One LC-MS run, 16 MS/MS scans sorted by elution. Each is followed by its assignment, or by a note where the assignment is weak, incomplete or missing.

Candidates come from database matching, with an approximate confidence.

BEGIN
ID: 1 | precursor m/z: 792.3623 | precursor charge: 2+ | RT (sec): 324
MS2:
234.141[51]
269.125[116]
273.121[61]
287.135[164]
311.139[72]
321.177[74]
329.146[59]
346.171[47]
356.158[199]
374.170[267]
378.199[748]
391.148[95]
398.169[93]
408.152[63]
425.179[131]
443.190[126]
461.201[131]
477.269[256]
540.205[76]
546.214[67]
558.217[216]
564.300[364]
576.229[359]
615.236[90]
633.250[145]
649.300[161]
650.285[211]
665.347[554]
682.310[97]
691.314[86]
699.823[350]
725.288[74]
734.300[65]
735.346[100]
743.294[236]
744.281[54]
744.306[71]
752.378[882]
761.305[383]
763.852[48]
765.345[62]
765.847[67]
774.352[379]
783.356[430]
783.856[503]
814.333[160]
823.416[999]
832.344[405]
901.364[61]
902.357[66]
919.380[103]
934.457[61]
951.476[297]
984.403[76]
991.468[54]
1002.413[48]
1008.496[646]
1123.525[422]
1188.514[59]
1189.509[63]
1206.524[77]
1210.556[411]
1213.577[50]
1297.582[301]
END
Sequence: not identified

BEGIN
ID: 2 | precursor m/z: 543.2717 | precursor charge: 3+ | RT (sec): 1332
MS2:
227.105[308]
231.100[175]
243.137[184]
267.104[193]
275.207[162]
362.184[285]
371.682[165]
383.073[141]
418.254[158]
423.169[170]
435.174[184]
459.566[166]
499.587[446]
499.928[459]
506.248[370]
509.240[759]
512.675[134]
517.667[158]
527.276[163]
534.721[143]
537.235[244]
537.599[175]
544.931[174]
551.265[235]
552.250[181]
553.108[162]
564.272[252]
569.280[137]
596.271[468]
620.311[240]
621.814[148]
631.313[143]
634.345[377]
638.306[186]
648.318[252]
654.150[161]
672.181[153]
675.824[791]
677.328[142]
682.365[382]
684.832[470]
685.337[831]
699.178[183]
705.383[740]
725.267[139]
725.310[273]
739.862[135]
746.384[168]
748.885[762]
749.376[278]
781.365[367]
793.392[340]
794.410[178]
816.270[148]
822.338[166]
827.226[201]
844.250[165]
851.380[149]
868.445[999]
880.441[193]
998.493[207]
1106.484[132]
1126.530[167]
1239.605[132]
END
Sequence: MKELEEYAKSE(+14.02)EK
How sure: low
Lower-ranked matches: MKELEEYAKSEE(+14.02)K - low
Peak annotations, taking the likeliest candidate:
506.248  y4
634.345  y5
705.383  y6
868.445  y7
1126.530  y9
1239.605  y10
620.311  y10^2
684.832  y11^2
748.885  y12^2
499.587  y12^3
631.313  b5
675.824  y11-H2O^2
371.682  b6-H2O^2
537.599  precursor-NH3^3

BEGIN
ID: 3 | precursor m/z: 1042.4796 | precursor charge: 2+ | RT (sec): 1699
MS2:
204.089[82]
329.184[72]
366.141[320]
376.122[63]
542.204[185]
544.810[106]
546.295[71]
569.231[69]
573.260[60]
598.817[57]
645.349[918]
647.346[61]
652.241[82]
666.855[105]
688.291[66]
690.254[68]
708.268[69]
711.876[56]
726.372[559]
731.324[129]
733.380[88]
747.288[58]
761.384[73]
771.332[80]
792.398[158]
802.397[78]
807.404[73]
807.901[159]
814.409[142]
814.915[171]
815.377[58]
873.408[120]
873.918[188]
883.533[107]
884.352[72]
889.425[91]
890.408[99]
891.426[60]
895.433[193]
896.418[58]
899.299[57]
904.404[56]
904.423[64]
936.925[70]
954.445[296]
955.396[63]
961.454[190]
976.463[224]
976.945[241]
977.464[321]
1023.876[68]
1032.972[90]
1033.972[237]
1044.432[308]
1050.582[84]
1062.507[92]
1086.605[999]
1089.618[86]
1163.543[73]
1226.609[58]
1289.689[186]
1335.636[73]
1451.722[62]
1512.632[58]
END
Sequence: STSVSSEAGNTTAEDEQTIR at M+1
How sure: medium
Lower-ranked matches: -
Peak annotations:
761.384  y6
890.408  y7
961.454  y8
1062.507  y9
1163.543  y10
904.423  y17^2
873.408  y7-NH3
731.324  b8-H2O
1032.972  precursor-H2O^2

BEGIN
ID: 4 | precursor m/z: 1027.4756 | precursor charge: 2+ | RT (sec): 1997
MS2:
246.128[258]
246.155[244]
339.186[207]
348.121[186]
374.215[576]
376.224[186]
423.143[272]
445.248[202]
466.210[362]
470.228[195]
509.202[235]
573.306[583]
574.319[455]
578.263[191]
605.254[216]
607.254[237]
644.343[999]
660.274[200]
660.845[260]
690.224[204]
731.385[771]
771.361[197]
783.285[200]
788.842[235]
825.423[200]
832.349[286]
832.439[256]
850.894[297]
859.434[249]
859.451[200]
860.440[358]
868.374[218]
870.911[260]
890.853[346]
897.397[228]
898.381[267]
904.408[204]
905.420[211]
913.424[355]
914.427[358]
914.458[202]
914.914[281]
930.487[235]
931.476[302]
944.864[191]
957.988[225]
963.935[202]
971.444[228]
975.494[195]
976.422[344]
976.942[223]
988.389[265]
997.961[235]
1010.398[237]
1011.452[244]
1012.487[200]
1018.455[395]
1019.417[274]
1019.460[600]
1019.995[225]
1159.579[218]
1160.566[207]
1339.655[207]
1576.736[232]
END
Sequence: unknown

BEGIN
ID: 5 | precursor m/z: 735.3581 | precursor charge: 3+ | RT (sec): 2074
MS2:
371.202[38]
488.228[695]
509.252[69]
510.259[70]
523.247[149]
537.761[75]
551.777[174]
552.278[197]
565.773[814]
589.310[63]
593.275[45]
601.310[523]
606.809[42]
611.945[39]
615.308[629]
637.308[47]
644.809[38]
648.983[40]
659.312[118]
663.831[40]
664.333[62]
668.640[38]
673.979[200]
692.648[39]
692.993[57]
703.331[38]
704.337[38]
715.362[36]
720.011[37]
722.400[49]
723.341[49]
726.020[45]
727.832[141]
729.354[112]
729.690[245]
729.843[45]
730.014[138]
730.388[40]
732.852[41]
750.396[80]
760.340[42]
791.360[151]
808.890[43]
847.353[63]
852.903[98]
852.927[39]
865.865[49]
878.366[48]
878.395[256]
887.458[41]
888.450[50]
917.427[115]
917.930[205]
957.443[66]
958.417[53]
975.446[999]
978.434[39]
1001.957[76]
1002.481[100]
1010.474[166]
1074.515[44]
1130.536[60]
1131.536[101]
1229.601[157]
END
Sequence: unknown

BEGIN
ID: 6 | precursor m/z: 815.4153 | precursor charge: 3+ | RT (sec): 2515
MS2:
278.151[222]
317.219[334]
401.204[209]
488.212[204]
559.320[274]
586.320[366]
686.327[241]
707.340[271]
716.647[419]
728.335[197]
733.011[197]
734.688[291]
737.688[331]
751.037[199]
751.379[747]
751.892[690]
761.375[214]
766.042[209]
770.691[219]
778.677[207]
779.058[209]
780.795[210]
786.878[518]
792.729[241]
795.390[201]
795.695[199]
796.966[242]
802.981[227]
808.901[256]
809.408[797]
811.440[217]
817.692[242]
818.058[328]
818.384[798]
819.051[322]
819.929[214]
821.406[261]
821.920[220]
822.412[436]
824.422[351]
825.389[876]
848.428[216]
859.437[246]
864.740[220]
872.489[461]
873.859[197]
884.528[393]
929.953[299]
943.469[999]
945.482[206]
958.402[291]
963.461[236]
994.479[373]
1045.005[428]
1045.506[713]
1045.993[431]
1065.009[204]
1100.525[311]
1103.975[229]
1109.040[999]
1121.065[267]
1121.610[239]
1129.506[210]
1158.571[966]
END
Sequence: KVQTELEDSAERADLAENQLGK
How sure: fairly high
Lower-ranked matches: -
Mods: none | Molecular formula: C101H170N30O40 | Theoretical neutral mass: 2443.2191 Da | Intensity explained: 40% | Cleavages seen: 11 of 21 | Residues the ladder does not order: L6-E7, S9-D14, L15-E17, N18-Q19, G21-K22
Peak annotations:
317.219  y3
559.320  y5
872.489  y8
751.379  y14^2
808.901  y15^2
929.953  y17^2
994.479  y18^2
1045.005  y19^2
1109.040  y20^2
1158.571  y21^2
586.320  b5
943.469  b8
786.878  b14^2
1121.065  b20^2
1100.525  y20-NH3^2
809.408  precursor-H2O^3
1045.506  y19^2+i

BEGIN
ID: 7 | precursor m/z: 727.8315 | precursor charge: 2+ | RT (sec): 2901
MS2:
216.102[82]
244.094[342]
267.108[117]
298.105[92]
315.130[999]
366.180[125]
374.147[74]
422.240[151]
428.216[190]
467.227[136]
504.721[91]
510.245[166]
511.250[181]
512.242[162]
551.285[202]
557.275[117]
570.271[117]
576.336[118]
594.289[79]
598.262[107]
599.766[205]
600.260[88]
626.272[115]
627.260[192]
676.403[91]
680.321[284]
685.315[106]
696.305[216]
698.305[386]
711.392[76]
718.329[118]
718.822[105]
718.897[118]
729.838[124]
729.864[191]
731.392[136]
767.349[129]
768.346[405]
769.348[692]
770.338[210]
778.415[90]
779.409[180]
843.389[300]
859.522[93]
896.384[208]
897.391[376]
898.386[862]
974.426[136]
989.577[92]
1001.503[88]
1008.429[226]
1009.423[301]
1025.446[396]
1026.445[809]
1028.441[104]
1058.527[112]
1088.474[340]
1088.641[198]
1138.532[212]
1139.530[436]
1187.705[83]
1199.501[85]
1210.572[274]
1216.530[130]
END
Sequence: NEALEEAADTMMK at M+2
How sure: high
Lower-ranked matches: -
Mods: none | Molecular formula: C58H97N15O24S2 | Theoretical neutral mass: 1451.6272 Da | Intensity explained: 49% | Cleavages seen: 7 of 12 | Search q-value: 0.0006 | Residues the ladder does not order: N1-E2, A8-D9, T10-K13
Peak annotations:
510.245  y4
696.305  y6
767.349  y7
896.384  y8
1025.446  y9
1138.532  y10
244.094  b2
315.130  b3
428.216  b4
298.105  b3-NH3
1026.445  b10-H2O
216.102  a2
511.250  y4+i
768.346  y7+i
769.348  y7+2i
897.391  y8+i
898.386  y8+2i
1139.530  y10+i

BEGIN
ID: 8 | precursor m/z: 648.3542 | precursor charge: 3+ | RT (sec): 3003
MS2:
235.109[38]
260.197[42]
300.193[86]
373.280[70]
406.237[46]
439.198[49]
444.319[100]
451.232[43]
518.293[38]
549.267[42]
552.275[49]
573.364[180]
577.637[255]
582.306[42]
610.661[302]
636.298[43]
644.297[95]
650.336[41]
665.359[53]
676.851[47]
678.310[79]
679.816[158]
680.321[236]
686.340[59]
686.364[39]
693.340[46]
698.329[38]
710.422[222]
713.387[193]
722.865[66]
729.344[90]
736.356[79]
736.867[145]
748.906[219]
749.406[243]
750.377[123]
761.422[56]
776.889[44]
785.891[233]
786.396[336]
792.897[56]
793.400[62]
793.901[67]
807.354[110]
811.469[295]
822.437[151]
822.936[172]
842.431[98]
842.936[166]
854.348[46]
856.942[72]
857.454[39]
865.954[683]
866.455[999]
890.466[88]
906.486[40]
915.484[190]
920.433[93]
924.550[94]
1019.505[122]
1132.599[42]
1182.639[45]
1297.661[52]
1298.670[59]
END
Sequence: no reliable match

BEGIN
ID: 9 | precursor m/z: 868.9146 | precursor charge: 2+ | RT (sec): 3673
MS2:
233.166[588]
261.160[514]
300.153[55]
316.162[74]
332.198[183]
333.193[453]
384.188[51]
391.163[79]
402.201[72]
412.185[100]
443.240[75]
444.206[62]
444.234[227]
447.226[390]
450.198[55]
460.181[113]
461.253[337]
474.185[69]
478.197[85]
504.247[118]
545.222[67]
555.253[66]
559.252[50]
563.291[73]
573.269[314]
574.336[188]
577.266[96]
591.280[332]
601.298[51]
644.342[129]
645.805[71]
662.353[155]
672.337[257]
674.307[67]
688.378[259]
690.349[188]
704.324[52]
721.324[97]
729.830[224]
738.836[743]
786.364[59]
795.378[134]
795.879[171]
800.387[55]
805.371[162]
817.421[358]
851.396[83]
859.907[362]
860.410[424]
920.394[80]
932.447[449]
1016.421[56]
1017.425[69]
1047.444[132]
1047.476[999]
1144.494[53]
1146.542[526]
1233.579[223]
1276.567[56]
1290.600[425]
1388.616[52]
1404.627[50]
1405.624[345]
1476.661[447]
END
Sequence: none found

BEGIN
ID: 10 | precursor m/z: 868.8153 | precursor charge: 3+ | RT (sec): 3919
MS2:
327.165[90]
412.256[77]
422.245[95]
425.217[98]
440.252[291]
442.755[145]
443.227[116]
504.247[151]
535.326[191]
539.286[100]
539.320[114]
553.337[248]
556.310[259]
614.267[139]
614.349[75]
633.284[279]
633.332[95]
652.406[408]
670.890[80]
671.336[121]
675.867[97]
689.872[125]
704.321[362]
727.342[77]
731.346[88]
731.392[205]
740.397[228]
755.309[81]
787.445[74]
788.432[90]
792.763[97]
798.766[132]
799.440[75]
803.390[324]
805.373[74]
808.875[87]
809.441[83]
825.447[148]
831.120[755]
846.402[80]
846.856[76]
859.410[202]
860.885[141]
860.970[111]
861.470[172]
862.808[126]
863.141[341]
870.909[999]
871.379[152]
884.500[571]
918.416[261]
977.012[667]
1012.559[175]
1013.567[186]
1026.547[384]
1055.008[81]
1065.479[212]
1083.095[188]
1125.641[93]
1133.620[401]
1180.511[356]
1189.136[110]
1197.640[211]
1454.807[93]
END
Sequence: unknown

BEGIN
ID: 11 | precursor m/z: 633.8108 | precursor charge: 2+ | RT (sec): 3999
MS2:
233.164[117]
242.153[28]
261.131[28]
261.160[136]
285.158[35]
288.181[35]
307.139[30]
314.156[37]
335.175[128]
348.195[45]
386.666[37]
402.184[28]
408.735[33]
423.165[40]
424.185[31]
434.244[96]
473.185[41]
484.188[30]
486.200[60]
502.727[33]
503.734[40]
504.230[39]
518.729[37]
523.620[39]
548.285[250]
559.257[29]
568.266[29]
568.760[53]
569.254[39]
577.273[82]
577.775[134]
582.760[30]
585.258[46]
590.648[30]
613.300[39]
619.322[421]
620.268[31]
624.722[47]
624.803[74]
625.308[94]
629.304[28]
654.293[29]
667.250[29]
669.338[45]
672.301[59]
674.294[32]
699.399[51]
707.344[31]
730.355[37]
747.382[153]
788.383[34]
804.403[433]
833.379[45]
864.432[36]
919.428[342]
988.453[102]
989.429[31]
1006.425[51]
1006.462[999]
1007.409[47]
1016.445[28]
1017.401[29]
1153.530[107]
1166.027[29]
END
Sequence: LFSDGQANVGMK
How sure: high
Lower-ranked matches: -
Mods: none | Molecular formula: C54H87N15O18S | Theoretical neutral mass: 1265.6074 Da | Intensity explained: 71% | Cleavages seen: 9 of 11 | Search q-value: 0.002 | Cleavage: one end was not made by the enzyme | Residues the ladder does not order: G10-K12
Peak annotations:
335.175  y3
434.244  y4
548.285  y5
619.322  y6
747.382  y7
804.403  y8
919.428  y9
1006.462  y10
503.734  y10^2
1153.530  y11
577.273  y11^2
261.160  b2
348.195  b3
833.379  b8
730.355  y7-NH3
988.453  y10-H2O
989.429  y10-NH3
568.266  y11-H2O^2
568.760  y11-NH3^2
233.164  a2
624.803  precursor-H2O^2
285.158  internal-ANV
625.308  precursor-H2O^2+i

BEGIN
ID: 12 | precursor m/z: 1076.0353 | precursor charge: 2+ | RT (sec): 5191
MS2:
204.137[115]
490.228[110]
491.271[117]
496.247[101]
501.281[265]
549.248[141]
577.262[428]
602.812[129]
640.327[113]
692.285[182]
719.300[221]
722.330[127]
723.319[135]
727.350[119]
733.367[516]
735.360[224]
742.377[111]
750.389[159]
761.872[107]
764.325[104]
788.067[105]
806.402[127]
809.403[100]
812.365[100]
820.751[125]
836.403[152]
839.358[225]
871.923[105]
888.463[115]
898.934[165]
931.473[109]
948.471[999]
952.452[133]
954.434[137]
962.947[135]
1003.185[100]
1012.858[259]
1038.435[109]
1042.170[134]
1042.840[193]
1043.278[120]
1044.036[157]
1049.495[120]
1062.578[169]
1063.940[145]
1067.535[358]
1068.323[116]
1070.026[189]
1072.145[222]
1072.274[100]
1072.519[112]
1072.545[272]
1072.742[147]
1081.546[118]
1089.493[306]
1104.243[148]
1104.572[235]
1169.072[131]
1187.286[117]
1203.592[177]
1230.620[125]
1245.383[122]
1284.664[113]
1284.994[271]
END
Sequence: LIEYTDTILHIFDSNGDGK
How sure: medium
Lower-ranked matches: -
Peak annotations:
204.137  y2
490.228  y5
577.262  y6
692.285  y7
839.358  y8
952.452  y9
1089.493  y10
962.947  y17^2
735.360  b6
836.403  b7
1062.578  b9
888.463  b15^2
954.434  y17-NH3^2
501.281  b4-H2O
931.473  b8-H2O
1067.535  precursor-NH3^2

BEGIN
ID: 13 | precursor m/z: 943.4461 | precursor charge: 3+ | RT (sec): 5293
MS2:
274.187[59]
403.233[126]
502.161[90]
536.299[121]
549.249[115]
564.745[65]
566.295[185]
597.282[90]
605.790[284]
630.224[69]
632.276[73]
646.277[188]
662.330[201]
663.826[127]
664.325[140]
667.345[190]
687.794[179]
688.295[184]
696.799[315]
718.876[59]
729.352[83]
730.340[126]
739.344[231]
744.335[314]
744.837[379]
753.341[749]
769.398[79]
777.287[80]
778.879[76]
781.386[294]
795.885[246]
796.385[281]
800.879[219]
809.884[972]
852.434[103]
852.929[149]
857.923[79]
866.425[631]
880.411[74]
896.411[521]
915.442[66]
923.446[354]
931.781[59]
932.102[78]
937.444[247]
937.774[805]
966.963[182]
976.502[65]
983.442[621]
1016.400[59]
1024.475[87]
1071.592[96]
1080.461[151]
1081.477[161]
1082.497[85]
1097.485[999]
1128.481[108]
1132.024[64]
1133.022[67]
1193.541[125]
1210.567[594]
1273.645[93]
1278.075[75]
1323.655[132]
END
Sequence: C(+57.02)KDDELTH(+15.99)LYTLILNSDNTYEVR
How sure: medium
Lower-ranked matches: -
Peak annotations:
274.187  y2
403.233  y3
566.295  y4
667.345  y5
781.386  y6
896.411  y7
983.442  y8
1097.485  y9
549.249  y9^2
1210.567  y10
605.790  y10^2
1323.655  y11
662.330  y11^2
718.876  y12^2
769.398  y13^2
1128.481  b9
564.745  b9^2
646.277  b10^2
696.799  b11^2
753.341  b12^2
809.884  b13^2
866.425  b14^2
923.446  b15^2
966.963  b16^2
1024.475  b17^2
1132.024  b19^2
1278.075  b21^2
1080.461  y9-NH3
1193.541  y10-NH3
597.282  y10-NH3^2
502.161  b4-NH3
630.224  b5-H2O
687.794  b11-H2O^2
688.295  b11-NH3^2
744.335  b12-H2O^2
744.837  b12-NH3^2
800.879  b13-H2O^2
857.923  b14-NH3^2
937.444  precursor-H2O^3
937.774  precursor-NH3^3

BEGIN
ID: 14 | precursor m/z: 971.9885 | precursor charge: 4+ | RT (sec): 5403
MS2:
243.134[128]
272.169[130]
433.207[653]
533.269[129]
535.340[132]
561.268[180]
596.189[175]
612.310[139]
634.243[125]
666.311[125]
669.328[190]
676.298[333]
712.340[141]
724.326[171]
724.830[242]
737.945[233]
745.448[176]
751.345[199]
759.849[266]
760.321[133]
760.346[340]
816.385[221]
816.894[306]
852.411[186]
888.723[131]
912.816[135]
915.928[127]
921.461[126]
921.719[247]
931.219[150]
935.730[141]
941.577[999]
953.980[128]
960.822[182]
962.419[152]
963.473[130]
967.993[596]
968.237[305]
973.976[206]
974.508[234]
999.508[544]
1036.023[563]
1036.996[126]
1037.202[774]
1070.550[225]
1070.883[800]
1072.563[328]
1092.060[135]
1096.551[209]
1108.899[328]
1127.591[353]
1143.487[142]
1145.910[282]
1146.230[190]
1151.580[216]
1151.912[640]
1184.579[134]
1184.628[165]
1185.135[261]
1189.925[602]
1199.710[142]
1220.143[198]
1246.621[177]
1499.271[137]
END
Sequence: FGLDQDTIDFTGHALALYSDDDYLEKPAIE(+14.02)SIK(+14.02)R
How sure: very low
Lower-ranked matches: FGLDQDTIDFTGHALALYSDDDYLEKPAIE(+14.02)SIKR(+14.02) - very low
Peak annotations, taking the likeliest candidate:
941.577  y8
535.340  y9^2
737.945  y12^2
953.980  y16^2
1092.060  y18^2
1127.591  y19^2
960.822  y25^3
1070.550  y28^3
1108.899  y29^3
1151.580  y30^3
1189.925  y31^3
1246.621  y33^3
433.207  b4
561.268  b5
676.298  b6
724.326  b13^2
759.849  b14^2
816.385  b15^2
760.321  b7-NH3
751.345  b14-NH3^2
533.269  a5
724.830  b13^2+i
760.346  b14^2+i
816.894  b15^2+i
1070.883  y28^3+i
1151.912  y30^3+i

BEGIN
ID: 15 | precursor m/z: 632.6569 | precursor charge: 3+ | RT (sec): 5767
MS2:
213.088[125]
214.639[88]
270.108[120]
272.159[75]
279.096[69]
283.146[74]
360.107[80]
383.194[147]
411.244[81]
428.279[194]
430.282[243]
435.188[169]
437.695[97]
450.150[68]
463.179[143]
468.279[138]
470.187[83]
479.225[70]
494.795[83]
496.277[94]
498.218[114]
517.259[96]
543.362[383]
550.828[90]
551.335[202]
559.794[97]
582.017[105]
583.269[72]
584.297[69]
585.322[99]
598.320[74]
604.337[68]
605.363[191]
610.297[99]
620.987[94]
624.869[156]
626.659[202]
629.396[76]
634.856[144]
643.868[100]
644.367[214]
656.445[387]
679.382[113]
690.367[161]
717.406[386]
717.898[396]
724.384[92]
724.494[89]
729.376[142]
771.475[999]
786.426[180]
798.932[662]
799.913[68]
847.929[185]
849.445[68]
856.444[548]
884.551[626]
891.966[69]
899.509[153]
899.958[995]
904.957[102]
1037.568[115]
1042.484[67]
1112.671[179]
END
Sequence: PSDYFGEIALLFDRPR
How sure: high
Lower-ranked matches: -
Mods: none | Molecular formula: C88H130N22O25 | Theoretical neutral mass: 1894.9577 Da | Intensity explained: 38% | Cleavages seen: 8 of 15 | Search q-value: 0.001 | Cleavage: one end was not made by the enzyme | Residues the ladder does not order: G6-E7, I8-L11, F12-D13, R14-R16
Peak annotations:
428.279  y3
214.639  y3^2
690.367  y5
550.828  y9^2
643.868  y11^2
717.406  y12^2
798.932  y13^2
856.444  y14^2
899.958  y15^2
463.179  b4
411.244  y3-NH3
786.426  y6-NH3
899.509  y7-NH3
634.856  y11-H2O^2
847.929  y14-NH3^2
435.188  a4
626.659  precursor-H2O^3

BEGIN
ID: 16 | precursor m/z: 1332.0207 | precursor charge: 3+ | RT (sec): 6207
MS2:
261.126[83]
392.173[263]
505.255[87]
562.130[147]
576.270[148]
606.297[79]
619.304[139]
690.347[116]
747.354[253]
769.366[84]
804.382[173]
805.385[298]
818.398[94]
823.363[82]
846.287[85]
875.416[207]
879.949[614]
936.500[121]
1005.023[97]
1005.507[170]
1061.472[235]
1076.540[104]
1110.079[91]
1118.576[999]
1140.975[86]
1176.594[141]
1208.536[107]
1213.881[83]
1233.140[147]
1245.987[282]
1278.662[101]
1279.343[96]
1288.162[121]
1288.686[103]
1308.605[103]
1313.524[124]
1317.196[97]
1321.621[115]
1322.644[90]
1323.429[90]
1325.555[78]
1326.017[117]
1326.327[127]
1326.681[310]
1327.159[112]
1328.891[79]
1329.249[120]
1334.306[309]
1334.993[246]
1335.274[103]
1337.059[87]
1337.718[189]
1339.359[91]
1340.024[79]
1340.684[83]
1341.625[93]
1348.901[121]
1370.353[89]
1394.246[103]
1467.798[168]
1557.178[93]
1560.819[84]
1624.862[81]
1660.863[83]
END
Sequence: unidentified

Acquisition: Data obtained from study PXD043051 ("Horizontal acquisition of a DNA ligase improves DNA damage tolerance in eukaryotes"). This one is from Adineta vaga. Recorded for this sample: material: whole animal soluble protein extract. Digest: trypsin. MS used: timsTOF Pro.